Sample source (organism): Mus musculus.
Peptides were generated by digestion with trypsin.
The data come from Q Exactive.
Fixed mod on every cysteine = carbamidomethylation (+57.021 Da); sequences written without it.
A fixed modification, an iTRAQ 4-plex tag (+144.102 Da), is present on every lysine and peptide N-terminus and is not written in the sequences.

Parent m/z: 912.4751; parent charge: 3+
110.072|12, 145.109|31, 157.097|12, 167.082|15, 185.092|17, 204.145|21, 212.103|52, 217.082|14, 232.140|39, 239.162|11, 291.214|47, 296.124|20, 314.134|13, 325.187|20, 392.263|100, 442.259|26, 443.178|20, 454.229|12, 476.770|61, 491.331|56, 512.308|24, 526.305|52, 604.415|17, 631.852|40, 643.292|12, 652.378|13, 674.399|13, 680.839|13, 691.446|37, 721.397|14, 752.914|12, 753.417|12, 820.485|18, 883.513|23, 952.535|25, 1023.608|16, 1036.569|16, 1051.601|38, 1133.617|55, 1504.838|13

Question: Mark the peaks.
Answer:
291.21	y1
392.26	y2
491.33	y3
604.42	y4
691.45	y5
820.49	y6
1036.57	y8
1133.62	y9
232.14	b1
883.51	b7
442.26	b7^2
680.84	b11^2
952.54	b8-H3PO4
476.77	b8-H3PO4^2
1051.60	b9-H3PO4
526.31	b9-H3PO4^2
631.85	b11-H3PO4^2
752.91	b13-H3PO4^2
204.15	a1
157.10	internal PS-CO
167.08	internal PS-H2O
185.09	internal PS
212.10	internal PN
217.08	internal SE
296.12	internal EPS-H2O
314.13	internal EPS
325.19	internal PNL
443.18	internal EPSE
454.23	internal PNLE
643.29	internal PSEESL
652.38	internal PVLRAD
145.11	intact tag
753.42	b13-H3PO4^2 M+1

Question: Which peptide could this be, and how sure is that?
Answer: SPVLRADS(+79.97)VPNLEPSEESLVTK 0.99

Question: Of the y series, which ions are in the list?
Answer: y1, y2, y3, y4, y5, y6, y8 and y9.

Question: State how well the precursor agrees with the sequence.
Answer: The calculated m/z comes out at 912.4751, for an error of 0.0 ppm.